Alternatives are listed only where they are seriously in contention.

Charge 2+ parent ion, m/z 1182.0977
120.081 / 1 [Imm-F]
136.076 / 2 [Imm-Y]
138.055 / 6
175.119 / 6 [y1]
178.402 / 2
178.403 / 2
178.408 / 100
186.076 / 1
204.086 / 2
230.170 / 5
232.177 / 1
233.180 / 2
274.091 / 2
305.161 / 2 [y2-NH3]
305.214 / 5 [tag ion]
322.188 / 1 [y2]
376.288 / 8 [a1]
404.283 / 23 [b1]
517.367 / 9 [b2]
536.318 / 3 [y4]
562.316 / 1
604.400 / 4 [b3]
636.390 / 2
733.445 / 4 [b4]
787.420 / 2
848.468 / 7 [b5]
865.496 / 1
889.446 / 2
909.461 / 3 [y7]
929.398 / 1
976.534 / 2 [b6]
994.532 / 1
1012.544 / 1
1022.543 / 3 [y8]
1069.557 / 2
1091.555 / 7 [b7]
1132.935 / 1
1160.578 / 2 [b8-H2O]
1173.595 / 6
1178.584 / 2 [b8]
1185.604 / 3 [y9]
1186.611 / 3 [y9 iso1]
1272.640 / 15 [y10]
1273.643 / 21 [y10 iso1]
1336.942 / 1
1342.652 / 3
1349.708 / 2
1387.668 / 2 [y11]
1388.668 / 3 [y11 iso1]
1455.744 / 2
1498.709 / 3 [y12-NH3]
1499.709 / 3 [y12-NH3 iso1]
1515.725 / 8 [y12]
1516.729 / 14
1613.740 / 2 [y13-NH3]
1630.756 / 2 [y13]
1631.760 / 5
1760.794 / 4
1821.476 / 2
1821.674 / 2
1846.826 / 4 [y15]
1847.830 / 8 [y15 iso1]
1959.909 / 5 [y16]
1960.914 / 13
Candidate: [TMTpro]-VLSEDQDSYLC[Carbamidomethyl]NVTLFR - very strong
PTMs: a TMTpro tag on the N-terminus and carbamidomethylation on C11
Formula: C97[13C]7H164N24[15N]2O34S
Calculated monoisotopic mass: 2362.1800 Da
Precursor mass error: +0.4 ppm
Share of listed intensity explained: 48%
Cleavages seen: 13 of 16
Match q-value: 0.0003
From protein: V-type proton ATPase subunit C 1 (ATP6V1C1, P21283)
Position in protein: 215-231
Taxon: Homo sapiens
Precursor neutral mass: 2362.181 Da
Order taken from the database: C11-V13, T14-L15

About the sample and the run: The sample is from Homo sapiens. The sample was digested using trypsin. Run on Orbitrap Fusion Lumos, fragmented with HCD.